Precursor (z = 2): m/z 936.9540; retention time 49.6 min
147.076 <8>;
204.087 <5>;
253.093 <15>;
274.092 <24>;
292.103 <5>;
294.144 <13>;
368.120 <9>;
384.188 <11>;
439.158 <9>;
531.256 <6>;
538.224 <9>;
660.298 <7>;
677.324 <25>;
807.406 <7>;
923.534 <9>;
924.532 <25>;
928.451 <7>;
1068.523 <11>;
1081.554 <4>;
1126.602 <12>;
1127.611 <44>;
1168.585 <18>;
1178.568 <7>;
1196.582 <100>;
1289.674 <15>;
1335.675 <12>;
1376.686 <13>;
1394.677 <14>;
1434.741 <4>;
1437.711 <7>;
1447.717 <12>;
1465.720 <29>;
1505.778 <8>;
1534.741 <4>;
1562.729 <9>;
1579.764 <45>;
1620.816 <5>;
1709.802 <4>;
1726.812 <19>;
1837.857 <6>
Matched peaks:
| m/z | ion |
|---|---|
| 147.076 | y1 +Q |
| 294.144 | y2 +F |
| 677.324 | y6 |
| 1335.675 | y12 |
| 1434.741 | y13 +V |
| 1505.778 | y14 +A |
| 1620.816 | y15 +D |
| 253.093 | b2 +DH |
| 368.120 | b3 +D |
| 439.158 | b4 +A |
| 538.224 | b5 +V |
| 807.406 | b7 +LR |
| 1068.523 | b9 +FN |
| 1196.582 | b11 +GA |
| 1394.677 | b13 +PT |
| 1465.720 | b14 +A |
| 1579.764 | b15 +N |
| 1726.812 | b16 +F |
| 660.298 | y6-NH3 |
| 1178.568 | b11-H2O |
| 1376.686 | b13-H2O |
| 1447.717 | b14-H2O |
| 1562.729 | b15-NH3 |
| 1709.802 | b16-NH3 |
| 1168.585 | a11 |
| 928.451 | precursor-NH3++ |
| 384.188 | int PTAN |
| 531.256 | int PTANF |
Candidate: DHDAVLRFNGAPTANFQ
Assignment confidence: 99%
PTMs: none
Chemical formula: C82H121N25O26
Bonds covered: 11 of 16
Protein: Beta-galactoside alpha-2,6-sialyltransferase 1 (ST6GAL1, P15907)
Organism: Homo sapiens
Precursor neutral mass: 1871.893 Da

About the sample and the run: This sample is of Homo sapiens origin. Conditions of this sample: strain: C1R.B*07:02; material: B-lymphoblastoid cells; genotype: transfected with HLA-B*07:02; treatment: uninfected; extract: HLA class I peptides immunopurified with W6/32 antibody; fraction: pool 8. Undigested sample; no protease applied. The mass spectrometer was Q Exactive.